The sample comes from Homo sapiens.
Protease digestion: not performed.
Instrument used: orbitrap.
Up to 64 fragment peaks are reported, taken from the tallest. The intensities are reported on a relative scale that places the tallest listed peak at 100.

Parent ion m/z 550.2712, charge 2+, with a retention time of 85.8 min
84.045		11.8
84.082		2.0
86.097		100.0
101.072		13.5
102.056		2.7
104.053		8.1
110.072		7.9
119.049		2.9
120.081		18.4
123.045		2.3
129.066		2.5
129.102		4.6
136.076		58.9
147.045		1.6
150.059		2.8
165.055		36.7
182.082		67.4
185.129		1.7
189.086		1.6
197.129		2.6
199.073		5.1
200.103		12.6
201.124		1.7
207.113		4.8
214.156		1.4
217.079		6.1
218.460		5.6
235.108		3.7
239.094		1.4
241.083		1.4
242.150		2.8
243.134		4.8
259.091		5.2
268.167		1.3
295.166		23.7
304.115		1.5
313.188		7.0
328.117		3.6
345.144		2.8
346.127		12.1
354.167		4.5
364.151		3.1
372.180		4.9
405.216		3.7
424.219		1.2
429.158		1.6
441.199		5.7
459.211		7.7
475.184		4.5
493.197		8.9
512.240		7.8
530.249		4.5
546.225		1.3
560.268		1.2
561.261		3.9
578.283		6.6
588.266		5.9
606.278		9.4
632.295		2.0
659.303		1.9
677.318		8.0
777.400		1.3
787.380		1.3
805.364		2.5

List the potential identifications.
1. FSEELAQLY - near certain, 99%

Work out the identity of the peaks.
182.082: y1 +Y; 295.166: y2 +L; 235.108: b2 +FS; 364.151: b3 +E; 493.197: b4 +E; 606.278: b5 +L; 677.318: b6 +A; 405.216: y3-H2O; 475.184: b4-H2O; 588.266: b5-H2O; 659.303: b6-H2O; 207.113: a2; 578.283: a5; 185.129: internal LA; 200.103: internal AQ; 214.156: internal QL-CO; 241.083: internal EE-H2O; 242.150: internal QL; 243.134: internal EL; 259.091: internal EE; 313.188: internal LAQ; 328.117: internal SEE-H2O; 346.127: internal SEE; 354.167: internal EEL-H2O; 372.180: internal EEL; 459.211: internal SEEL; 84.045: imm E-H2O; 86.097: imm L/I; 101.072: imm Q; 102.056: imm E; 120.081: imm F; 136.076: imm Y